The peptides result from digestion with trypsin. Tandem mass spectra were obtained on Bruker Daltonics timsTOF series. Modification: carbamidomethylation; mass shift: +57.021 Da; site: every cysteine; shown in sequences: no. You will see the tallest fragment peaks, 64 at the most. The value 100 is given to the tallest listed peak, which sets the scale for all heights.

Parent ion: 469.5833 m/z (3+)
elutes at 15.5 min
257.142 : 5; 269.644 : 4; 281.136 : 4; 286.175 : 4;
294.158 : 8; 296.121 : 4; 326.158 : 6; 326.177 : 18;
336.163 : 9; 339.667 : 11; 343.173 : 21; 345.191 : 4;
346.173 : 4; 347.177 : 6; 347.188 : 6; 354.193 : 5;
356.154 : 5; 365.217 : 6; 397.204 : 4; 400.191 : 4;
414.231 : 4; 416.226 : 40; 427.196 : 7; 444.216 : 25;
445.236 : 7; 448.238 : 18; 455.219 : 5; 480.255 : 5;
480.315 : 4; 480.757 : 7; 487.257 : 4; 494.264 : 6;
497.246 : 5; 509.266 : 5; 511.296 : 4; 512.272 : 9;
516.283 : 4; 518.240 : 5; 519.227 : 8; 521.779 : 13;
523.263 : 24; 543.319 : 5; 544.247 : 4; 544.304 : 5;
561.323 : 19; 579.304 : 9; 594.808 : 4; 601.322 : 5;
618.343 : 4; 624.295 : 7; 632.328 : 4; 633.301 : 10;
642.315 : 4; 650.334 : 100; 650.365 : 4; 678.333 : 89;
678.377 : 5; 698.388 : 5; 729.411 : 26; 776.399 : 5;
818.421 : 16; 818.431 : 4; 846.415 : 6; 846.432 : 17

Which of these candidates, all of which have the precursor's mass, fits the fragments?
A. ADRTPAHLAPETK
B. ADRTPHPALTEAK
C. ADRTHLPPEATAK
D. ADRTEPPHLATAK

B fits best.

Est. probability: 0.99
Interpreted peaks: 286.175 (int. ALT), 336.163 (int. TPH), 339.667 (b6(2+)), 343.173 (b3), 347.188 (y3), 365.217 (y7(2+)), 416.226 (a4), 427.196 (b4-17), 444.216 (b4), 448.238 (y4), 480.255 (b9(2+)), 512.272 (int. PALTE), 521.779 (b10-18(2+)), 523.263 (b5-18), 543.319 (y5-18), 544.304 (y5-17), 561.323 (y5), 650.334 (a6), 678.333 (b6), 729.411 (y7), 818.421 (a8), 846.415 (b8)